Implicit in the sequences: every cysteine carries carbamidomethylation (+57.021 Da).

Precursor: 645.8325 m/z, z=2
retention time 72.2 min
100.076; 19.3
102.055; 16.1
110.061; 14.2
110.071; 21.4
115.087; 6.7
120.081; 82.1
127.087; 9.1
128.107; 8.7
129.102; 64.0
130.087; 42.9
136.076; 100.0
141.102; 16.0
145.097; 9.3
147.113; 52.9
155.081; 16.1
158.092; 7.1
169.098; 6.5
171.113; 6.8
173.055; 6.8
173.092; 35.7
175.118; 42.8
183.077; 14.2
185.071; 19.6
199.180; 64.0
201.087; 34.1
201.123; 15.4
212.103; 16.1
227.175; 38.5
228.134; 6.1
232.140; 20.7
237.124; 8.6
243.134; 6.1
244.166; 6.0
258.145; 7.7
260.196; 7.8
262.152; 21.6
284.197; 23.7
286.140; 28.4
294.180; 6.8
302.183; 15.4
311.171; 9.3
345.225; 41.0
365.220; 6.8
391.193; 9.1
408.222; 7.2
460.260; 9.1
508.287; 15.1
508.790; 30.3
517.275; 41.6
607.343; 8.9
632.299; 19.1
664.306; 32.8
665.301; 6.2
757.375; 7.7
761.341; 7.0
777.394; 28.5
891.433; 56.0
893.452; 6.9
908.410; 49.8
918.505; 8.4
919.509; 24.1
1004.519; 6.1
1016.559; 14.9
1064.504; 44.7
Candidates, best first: {"ILGVFEDGDGLR": 0.90}
PTMs: none; Formula: C57H91N15O19; Calculated monoisotopic mass: 1289.6616 Da; Backbone bonds with an ion: 8 of 11; Source protein: Uncharacterized protein (PHATRDRAFT_48974, B7G929); Species: Phaeodactylum tricornutum
Peak annotations:
175.118,y1
345.225,y3
517.275,y5
632.299,y6
761.341,y7
908.410,y8
1064.504,y10
227.175,b2
284.197,b3
158.092,y1-17
199.180,a2
286.140,internal-DGL
102.055,imm E
120.081,imm F

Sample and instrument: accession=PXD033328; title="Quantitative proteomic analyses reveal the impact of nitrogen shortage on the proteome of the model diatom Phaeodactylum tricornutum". The sample analysed here came from Phaeodactylum tricornutum. Recorded for this sample: strain: Pt1 CCMP2561; material: cells; time: 7 days. The proteins had been digested by trypsin. Which instrument and fragmentation? Q Exactive HF and HCD.